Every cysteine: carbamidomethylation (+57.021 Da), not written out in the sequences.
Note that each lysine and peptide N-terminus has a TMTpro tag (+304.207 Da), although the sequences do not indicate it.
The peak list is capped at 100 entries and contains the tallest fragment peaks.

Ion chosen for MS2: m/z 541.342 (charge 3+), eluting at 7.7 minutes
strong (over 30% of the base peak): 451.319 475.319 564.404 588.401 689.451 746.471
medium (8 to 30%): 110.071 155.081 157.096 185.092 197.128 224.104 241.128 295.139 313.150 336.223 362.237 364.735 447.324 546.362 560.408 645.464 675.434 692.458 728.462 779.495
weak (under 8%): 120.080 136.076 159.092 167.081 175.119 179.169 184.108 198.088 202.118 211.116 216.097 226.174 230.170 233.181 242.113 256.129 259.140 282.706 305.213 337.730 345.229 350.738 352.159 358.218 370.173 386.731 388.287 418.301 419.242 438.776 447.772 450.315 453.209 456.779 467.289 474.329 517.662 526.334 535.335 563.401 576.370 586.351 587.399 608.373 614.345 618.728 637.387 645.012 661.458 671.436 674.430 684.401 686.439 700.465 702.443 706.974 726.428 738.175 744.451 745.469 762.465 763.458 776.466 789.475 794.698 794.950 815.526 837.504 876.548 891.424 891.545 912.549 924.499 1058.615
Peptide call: GLLTGPSQLK (confidence 99%)
Mods: only the fixed ones
Molecular formula: C61[13C]14H130N14[15N]4O20
Calculated mass: 1621.0060 Da
Backbone bonds with an ion: 9 of 9
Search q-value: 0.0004
Measured neutral mass: 1621.004 Da
Stretches of unproven order: none
Fragment matches:
451.319 → y1
564.404 → y2
282.706 → y2^2
692.458 → y3
779.495 → y4
876.548 → y5
438.776 → y5^2
467.289 → y6^2
362.237 → b1
475.319 → b2
588.401 → b3
689.451 → b4
746.471 → b5
1058.615 → b8
675.434 → y3-NH3
762.465 → y4-NH3
671.436 → b4-H2O
728.462 → b5-H2O
912.549 → b7-H2O
447.324 → a2
560.408 → a3
661.458 → a4
535.335 → precursor-H2O^3
155.081 → int GP
157.096 → int PS-CO
167.081 → int PS-H2O
185.092 → int PS
198.088 → int SQ-H2O
216.097 → int SQ
224.104 → int GPS-H2O
242.113 → int GPS
256.129 → int TGP
295.139 → int PSQ-H2O
313.150 → int PSQ
370.173 → int GPSQ
305.213 → whole tag

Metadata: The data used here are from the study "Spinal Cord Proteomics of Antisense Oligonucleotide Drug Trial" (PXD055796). The sample originates from Homo sapiens. Sample conditions: run type: fraction series; material: spinal cord tissue; extract: high-pH reversed-phase peptide fraction; fraction: 28. Proteins were proteolysed with trypsin. The instrument was Orbitrap Astral, and the fragmentation method was HCD.